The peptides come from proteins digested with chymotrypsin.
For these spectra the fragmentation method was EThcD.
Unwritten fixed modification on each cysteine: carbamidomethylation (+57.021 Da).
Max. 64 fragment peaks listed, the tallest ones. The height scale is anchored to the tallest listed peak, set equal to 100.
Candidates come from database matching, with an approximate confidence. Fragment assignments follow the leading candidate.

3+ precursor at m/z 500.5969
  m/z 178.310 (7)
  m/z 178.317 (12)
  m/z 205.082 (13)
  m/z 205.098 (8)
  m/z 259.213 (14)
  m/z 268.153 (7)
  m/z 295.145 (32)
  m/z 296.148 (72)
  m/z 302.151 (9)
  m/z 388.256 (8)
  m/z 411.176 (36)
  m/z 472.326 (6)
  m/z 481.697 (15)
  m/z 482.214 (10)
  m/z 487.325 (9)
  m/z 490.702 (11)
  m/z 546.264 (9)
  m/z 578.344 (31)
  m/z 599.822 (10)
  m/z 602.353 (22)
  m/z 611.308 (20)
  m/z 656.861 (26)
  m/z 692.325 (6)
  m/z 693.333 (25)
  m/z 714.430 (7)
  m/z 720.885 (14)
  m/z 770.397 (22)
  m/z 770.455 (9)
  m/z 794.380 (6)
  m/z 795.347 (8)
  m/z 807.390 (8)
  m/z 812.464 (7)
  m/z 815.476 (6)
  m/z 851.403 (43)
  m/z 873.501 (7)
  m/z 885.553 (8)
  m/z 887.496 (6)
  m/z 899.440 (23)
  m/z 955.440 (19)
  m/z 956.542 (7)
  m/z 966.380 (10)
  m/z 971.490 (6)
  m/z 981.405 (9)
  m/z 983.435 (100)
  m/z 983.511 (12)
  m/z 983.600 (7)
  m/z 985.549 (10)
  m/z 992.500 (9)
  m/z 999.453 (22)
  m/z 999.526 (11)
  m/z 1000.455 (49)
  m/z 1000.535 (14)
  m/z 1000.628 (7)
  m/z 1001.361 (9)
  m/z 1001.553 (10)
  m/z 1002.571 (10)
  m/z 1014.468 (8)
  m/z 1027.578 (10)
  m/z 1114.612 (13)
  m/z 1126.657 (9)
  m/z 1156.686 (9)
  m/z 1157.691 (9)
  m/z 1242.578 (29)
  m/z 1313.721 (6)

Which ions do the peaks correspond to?
205.10 [y1]; 302.15 [y2]; 770.40 [z7]; 899.44 [z8]; 1014.47 [z9]; 1242.58 [z11]; 599.82 [b11^2]; 259.21 [c2]; 388.26 [c3]; 487.33 [c4]; 602.35 [c5]; 956.54 [c8]; 1027.58 [c9]; 1114.61 [c10]; 656.86 [c12^2]

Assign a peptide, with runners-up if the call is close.
1) IKEVDEKPASTPW (confidence 99%)